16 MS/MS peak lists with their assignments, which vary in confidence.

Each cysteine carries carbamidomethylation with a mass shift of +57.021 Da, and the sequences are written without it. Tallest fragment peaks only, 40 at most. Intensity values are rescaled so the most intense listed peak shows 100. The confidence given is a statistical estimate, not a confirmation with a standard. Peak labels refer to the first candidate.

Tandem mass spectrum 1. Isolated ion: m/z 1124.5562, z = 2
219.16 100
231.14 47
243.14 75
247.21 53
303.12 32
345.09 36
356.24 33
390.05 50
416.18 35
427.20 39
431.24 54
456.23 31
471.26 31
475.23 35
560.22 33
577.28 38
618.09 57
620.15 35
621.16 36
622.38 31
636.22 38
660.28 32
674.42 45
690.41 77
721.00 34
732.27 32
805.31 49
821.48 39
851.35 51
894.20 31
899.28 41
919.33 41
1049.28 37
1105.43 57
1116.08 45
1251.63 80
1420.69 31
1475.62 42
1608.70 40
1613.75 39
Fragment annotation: {"y5": 577.28, "y6 +L": 690.41, "y7 +D": 805.31, "y11": 1251.63, "b2 +VF": 247.21, "b5 +NQF": 636.22, "b4-H2O": 471.26, "a2": 219.16}
Match: VFNQFTEMFSVLDLAEMVK
Match probability: 0.90
Not ruled out: nothing close

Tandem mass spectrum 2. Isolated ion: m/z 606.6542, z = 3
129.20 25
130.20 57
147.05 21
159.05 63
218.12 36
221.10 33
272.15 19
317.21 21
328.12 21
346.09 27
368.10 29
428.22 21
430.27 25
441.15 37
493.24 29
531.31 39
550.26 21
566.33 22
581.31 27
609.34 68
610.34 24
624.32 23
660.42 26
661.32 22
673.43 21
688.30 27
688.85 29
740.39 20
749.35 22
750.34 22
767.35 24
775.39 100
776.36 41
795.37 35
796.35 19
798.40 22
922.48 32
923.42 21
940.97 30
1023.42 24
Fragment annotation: {"y1 +K": 147.05, "y2 +A": 218.12, "y3 +V": 317.21, "y4 +L": 430.27, "y5 +T": 531.31, "y6 +E": 660.42, "y7 +D": 775.39, "y8 +F": 922.48, "y9 +T": 1023.42, "b5": 609.34, "b6 +W": 795.37, "a5": 581.31, "a6": 767.35, "immonium W": 159.05, "b5 isotope": 610.34, "y7 isotope": 776.36, "b6 isotope": 796.35, "y8 isotope": 923.42}
Match: KFYGLWTFDETLVAK
Match probability: 0.99
Not ruled out: nothing close

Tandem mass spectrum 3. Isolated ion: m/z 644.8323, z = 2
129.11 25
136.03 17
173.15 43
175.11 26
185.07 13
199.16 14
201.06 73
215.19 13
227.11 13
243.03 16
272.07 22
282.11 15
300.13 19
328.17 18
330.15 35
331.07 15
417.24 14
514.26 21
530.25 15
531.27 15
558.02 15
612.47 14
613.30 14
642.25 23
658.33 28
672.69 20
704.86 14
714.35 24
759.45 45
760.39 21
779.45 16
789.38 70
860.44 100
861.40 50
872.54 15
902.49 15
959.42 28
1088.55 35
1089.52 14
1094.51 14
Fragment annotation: {"y1 +R": 175.11, "y3 +LE": 417.24, "y4 +L": 530.25, "y5 +Q": 658.33, "y6 +M": 789.38, "y7 +A": 860.44, "y8 +V": 959.42, "y9 +E": 1088.55, "b2 +AE": 201.06, "b3 +E": 330.15, "b7": 759.45, "b8 +L": 872.54, "a2": 173.15, "b7 isotope": 760.39, "y7 isotope": 861.40, "y9 isotope": 1089.52}
Match: AEEVAMQLLER
Match probability: 0.99
Not ruled out: nothing close

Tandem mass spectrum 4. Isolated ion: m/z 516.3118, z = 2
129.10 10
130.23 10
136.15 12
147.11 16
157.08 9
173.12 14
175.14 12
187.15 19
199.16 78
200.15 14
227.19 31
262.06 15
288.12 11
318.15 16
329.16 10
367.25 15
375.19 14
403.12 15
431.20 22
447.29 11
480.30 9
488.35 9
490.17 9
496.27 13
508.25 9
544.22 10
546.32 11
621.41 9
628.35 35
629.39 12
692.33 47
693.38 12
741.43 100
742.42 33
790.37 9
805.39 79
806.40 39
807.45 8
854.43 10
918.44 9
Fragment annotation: {"y1 +K": 147.11, "y2 +D": 262.06, "y3 +L": 375.19, "y4 +L": 488.35, "y5++ +M[+15.9949]": 318.15, "y6 +G": 692.33, "y7 +I": 805.39, "y7++": 403.12, "y8 +I": 918.44, "b2 +II": 227.19, "b5 +IGM[+15.9949]": 544.22, "y1-H2O": 129.10, "a2": 199.16, "y6 isotope": 693.38, "y7 isotope": 806.40}
Match: IIIGM[+15.9949]LLDK
Match probability: 0.99
Not ruled out: nothing close

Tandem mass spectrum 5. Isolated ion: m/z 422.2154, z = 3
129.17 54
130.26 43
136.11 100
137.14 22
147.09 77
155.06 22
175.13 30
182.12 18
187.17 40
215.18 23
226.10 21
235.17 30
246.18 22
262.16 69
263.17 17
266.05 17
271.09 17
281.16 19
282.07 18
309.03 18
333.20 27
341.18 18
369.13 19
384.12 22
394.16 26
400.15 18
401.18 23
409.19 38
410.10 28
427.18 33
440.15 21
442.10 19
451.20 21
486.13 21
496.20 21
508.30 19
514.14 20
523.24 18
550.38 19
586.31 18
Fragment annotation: {"y1 +K": 147.09, "y2 +D": 262.16, "y3 +F": 409.19, "y4 +V": 508.30, "b3 +GNH": 309.03, "b5 +LT": 523.24, "y1-H2O": 129.17, "a3": 281.16, "b2-NH3 or b3++": 155.06, "immonium Y": 136.11}
Match: GNHLTAYVFDK
Match probability: 0.98
Not ruled out: nothing close

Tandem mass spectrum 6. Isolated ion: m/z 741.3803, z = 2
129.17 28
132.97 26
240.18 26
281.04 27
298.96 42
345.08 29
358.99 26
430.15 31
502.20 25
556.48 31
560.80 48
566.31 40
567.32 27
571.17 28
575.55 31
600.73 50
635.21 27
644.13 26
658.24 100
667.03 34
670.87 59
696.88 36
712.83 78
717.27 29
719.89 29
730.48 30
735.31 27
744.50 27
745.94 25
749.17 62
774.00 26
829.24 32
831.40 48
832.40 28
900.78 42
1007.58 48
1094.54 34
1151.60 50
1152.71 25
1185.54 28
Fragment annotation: {"y6": 730.48, "y8 +YN": 1007.58, "y9 +S": 1094.54, "y10 +G": 1151.60, "y12++ +LC": 712.83, "b7-NH3": 735.31, "y10 isotope": 1152.71}
Match: GLCGSYNTNVIKR
Match probability: 0.90
Not ruled out: nothing close

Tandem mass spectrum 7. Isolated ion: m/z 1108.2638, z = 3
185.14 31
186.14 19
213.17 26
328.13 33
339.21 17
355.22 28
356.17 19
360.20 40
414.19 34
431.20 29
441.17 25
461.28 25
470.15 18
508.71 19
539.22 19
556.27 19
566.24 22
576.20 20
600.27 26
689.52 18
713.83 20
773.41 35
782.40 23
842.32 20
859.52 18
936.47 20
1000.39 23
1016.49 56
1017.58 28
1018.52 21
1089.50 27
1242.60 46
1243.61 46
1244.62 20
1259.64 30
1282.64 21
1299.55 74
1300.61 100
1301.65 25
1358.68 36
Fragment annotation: {"y4": 461.28, "y5 +D": 576.20, "y6 +I": 689.52, "y9 +PTE": 1016.49, "y9++": 508.71, "y11 +PE": 1242.60, "y12 +G": 1299.55, "b2 +VL": 213.17, "b3 +F": 360.20, "b7": 773.41, "b22++": 1089.50, "y12-NH3": 1282.64, "b4-H2O": 441.17, "a2": 185.14, "y9 isotope": 1017.58}
Match: VLFVGQEPASTLSLILGANIGPEPTEIDSNLK
Match probability: 0.90
Not ruled out: nothing close

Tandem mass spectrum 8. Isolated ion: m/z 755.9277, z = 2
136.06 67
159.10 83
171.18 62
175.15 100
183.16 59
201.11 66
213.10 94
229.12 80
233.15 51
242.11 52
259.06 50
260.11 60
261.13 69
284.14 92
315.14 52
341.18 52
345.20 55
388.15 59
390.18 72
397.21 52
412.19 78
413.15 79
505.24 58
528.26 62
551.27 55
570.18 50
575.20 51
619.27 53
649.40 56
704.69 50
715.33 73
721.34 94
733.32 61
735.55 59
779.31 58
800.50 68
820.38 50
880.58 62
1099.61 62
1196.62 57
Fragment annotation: {"y2 +LK": 260.11, "y8": 800.50, "y11 +DAI": 1099.61, "y12 +P": 1196.62, "y13++ +T": 649.40, "b3 +VNT": 315.14, "b4 +P": 412.19, "y2-H2O": 242.11}
Match: VNTPDAIEGLVAALK
Match probability: 0.90
Not ruled out: nothing close

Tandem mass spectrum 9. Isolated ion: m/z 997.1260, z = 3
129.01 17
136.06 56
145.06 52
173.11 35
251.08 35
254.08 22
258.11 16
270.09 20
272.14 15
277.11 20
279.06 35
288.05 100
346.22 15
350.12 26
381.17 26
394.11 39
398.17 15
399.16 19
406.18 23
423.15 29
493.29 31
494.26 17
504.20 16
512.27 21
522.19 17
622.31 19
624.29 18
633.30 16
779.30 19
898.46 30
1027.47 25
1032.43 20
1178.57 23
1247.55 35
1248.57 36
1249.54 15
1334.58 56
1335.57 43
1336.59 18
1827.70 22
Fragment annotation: {"y3 +AKK": 346.22, "y4 +F": 493.29, "y5 +E": 622.31, "y7 +FE": 898.46, "y8 +E": 1027.47, "y10 +GY": 1247.55, "y10++": 624.29, "y11 +S": 1334.58, "b2 +TA": 173.11, "b3 +D": 288.05, "b5 +YA": 522.19, "b7 +QE": 779.30, "y1-H2O": 129.01, "y2-NH3": 258.11, "b3-H2O": 270.09, "b5-H2O": 504.20, "b6-NH3": 633.30, "b10-H2O": 1032.43, "a2": 145.06, "a4": 423.15, "immonium Y": 136.06, "y11 isotope": 1335.57}
Match: TADYAQEGTLIYDDVSGYEFEEFAKK
Match probability: 0.90
Not ruled out: nothing close

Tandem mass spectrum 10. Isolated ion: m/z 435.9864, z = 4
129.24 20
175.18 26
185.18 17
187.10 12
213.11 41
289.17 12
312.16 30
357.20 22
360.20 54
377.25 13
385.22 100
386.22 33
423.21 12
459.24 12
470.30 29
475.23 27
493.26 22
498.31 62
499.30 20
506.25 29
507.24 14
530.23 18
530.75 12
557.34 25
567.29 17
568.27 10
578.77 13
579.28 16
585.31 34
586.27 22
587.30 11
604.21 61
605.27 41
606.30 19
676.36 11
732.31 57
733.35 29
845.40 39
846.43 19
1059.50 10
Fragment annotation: {"y1 +R": 175.18, "y2 +N": 289.17, "y3 +A": 360.20, "y4 +D": 475.23, "y5 +E": 604.21, "y6 +K": 732.31, "y7 +L": 845.40, "y9 +DV": 1059.50, "y9++": 530.23, "y10++ +P": 579.28, "b3 +RVE": 385.22, "b4 +I": 498.31, "b5 +S": 585.31, "b5-H2O": 567.29, "a3": 357.20, "a4": 470.30, "a5": 557.34, "y7++ or b11+++": 423.21, "b3 isotope": 386.22, "b4 isotope": 499.30, "y6 isotope": 733.35, "y7 isotope": 846.43}
Match: RVEISPDVLKEDANR
Match probability: 0.99
Not ruled out: nothing close

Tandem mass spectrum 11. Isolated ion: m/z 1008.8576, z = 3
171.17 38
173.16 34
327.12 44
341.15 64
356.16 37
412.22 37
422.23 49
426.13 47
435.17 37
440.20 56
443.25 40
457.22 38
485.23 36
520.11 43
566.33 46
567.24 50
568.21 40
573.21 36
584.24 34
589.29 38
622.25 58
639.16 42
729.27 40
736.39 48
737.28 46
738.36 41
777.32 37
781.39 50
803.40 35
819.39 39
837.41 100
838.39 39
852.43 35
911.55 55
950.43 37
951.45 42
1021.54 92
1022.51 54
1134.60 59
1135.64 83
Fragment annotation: {"y4": 422.23, "y6 +SL": 622.25, "y7 +N": 736.39, "y8 +T": 837.41, "y9 +L": 950.43, "y10 +A": 1021.54, "y11 +L": 1134.60, "b5": 457.22, "b9": 819.39, "b7-H2O": 567.24, "b17-H2O++": 781.39, "y8 isotope": 838.39, "y10 isotope": 1022.51}
Match: SAALNAGAYEM[+15.9949]VISGAGPTLLALTNSLTSSK
Match probability: 0.90
Not ruled out: nothing close

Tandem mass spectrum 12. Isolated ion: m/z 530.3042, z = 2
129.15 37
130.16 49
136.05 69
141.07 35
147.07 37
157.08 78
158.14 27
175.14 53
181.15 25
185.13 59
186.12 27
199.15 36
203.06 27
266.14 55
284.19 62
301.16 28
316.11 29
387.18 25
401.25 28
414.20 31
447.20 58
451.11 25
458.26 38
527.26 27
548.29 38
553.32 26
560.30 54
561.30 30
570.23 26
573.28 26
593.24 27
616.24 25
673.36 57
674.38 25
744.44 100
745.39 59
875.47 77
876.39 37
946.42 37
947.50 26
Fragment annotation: {"y1 +K": 147.07, "y2 +H": 284.19, "y3 +Y": 447.20, "y4 +L": 560.30, "y5 +L": 673.36, "y6 +A": 744.44, "y7 +M": 875.47, "y8 +A": 946.42, "b2 +LA": 185.13, "b3 +M": 316.11, "b4 +A": 387.18, "y1-H2O": 129.15, "y2-H2O": 266.14, "a2": 157.08, "immonium Y": 136.05, "y5 isotope": 674.38, "y6 isotope": 745.39, "y7 isotope": 876.39, "y8 isotope": 947.50}
Match: LAMALLYHK
Match probability: 0.99
Not ruled out: nothing close

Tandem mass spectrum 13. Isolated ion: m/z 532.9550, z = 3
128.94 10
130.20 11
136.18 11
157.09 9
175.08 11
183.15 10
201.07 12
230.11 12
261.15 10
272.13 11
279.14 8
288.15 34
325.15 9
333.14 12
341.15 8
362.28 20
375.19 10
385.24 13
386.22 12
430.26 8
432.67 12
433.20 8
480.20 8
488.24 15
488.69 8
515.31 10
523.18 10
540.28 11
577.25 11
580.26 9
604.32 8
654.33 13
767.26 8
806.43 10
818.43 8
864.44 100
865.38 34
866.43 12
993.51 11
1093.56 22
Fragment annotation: {"y1 +R": 175.08, "y2 +L": 288.15, "y4 +HD": 540.28, "y5 +N": 654.33, "y6 +L": 767.26, "y7 +P": 864.44, "y7++": 432.67, "y9 +TQ": 1093.56, "y10++ +L": 604.32, "b2 +VG": 157.09, "y3-H2O": 385.24, "y4-NH3": 523.18, "y8-NH3++": 488.69, "y7 isotope": 865.38}
Match: VGFSLTQPLNHDLR
Match probability: 0.99
Not ruled out: nothing close

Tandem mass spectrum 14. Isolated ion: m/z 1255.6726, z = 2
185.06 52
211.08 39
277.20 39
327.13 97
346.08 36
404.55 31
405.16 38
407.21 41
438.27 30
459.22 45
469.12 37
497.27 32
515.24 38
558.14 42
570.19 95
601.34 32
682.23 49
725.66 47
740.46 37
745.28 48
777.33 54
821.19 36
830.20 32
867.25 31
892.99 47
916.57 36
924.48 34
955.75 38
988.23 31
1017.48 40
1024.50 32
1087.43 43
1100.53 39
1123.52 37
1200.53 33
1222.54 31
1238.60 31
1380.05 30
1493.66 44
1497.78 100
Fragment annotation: {"y4": 459.22, "y10": 1087.43, "y11 +I": 1200.53, "y14 +SPL": 1497.78, "b10": 1100.53, "b4-H2O": 469.12, "b5-H2O": 570.19}
Match: QDQDTQIALSPLISLADEIAQIK
Match probability: 0.60
Not ruled out: nothing close

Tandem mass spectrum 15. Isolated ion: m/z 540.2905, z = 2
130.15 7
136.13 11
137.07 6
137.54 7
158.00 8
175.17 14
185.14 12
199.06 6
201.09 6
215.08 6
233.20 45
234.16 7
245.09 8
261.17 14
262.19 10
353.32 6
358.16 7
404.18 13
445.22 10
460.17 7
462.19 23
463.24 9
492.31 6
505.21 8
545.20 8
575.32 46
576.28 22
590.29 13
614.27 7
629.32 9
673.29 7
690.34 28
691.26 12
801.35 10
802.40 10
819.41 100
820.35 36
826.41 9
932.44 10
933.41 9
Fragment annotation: {"y1 +R": 175.17, "y4 +SIS": 462.19, "y5 +I": 575.32, "y6 +D": 690.34, "y7 +E": 819.41, "y8 +L": 932.44, "b2 +FL": 261.17, "b4 +ED": 505.21, "y1-NH3": 158.00, "y2-NH3": 245.09, "y3-NH3": 358.16, "y4-NH3": 445.22, "y6-NH3": 673.29, "y7-H2O": 801.35, "a2": 233.20, "a5": 590.29, "y4 isotope": 463.24, "y5 isotope": 576.28, "y6 isotope": 691.26, "y7 isotope": 820.35}
Match: FLEDISISR
Match probability: 0.99
Not ruled out: nothing close

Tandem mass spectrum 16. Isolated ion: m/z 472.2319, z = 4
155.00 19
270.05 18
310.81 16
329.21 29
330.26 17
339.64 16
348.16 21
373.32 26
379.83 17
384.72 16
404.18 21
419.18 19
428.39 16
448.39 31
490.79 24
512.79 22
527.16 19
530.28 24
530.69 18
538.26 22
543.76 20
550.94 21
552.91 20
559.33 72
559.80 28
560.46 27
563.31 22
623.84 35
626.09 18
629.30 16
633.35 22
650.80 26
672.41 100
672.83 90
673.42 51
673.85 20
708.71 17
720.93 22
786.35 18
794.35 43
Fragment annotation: {"y3 +PGR": 329.21, "y5 +PH": 563.31, "y8++ +NFR": 490.79, "y9++ +H": 559.33, "y9+++": 373.32, "y10++ +E": 623.84, "y11++ +P": 672.41, "y13++ +ED": 794.35, "b4": 428.39}
Match: INAEDPEHNFRPHPGR
Match probability: 0.99
Not ruled out: nothing close

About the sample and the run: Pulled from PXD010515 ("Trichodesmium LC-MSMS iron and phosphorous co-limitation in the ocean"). Taxon: Trichodesmium erythraeum IMS101. The sample: strain: IMS101. The enzyme used for digestion was trypsin. Acquired on Orbitrap Fusion. Low-resolution MS/MS; allow 0.5 m/z on fragment masses.